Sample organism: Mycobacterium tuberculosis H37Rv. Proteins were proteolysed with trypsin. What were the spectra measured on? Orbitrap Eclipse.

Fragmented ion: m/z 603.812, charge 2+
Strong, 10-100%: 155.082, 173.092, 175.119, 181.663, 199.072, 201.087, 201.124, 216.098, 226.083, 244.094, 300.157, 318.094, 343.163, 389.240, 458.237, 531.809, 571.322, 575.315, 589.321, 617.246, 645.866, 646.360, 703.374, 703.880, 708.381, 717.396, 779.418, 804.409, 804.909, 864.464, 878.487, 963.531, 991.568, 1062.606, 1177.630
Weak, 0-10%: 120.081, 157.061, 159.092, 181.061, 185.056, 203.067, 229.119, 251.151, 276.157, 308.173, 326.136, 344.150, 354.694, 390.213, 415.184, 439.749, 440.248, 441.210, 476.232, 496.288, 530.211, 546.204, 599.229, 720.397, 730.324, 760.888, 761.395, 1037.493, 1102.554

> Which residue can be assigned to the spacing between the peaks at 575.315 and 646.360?
Difference 71.045, in line with alanine (A) (residue mass 71.037).

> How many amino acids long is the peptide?
It contains 10 residues.

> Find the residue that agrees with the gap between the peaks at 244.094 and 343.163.
The gap equals 99.069 and corresponds to valine (V), which has a residue mass of 99.068.

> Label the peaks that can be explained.
y2+ +EK at 276.157, y3+ +I at 389.240, y4+ +W at 575.315, y5+ +A at 646.360, y6+ +A at 717.396, y7+ +F at 864.464, y8+ +V at 963.531, b2+ +NE at 244.094, b3+ +V at 343.163, b2-H2O+ at 226.083, b3-NH3+ at 326.136, a2+ at 216.098, int FAAW at 476.232, imm(F) at 120.081, imm(W) at 159.092

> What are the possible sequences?
- NEVFAAWIEK: 99%
Likely also present: AESDDLDALVAHLPADR (3+, m/z 603.30): y1+ at 175.119, b2+ at 201.087, y4+ at 458.237, y5+ at 571.322, y6+ at 708.381, y7+ at 779.418, y8+ at 878.487, y9+ at 991.568, y10+ at 1062.606, y11+ at 1177.630